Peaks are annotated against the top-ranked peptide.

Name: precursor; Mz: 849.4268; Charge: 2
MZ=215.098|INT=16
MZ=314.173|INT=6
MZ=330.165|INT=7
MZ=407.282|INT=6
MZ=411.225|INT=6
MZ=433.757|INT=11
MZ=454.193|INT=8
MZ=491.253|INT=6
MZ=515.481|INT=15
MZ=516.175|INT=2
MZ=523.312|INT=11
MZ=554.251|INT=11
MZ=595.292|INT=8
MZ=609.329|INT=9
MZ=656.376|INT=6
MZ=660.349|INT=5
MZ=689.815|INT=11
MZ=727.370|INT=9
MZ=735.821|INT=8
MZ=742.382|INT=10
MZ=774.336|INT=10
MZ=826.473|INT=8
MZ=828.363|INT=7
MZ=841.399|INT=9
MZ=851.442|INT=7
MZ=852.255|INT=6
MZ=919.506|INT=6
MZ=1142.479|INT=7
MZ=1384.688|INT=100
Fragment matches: 1384.69 [y12], 742.38 [y13 2+ +V], 314.17 [b3 +DVV], 411.23 [b4 +P]
Assignment: DVVPESVM[Oxidation]PSYAFLK, probability 60% / something unlisted, probability 40%

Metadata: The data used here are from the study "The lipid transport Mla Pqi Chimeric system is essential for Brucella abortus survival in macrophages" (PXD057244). Source species: Brucella abortus. Conditions of this sample: material: cell lysate; extract: Strep-tag affinity pull-down of MpcA (MagStrep XT beads). Proteins were cut into peptides with trypsin. The instrument used was timsTOF Pro.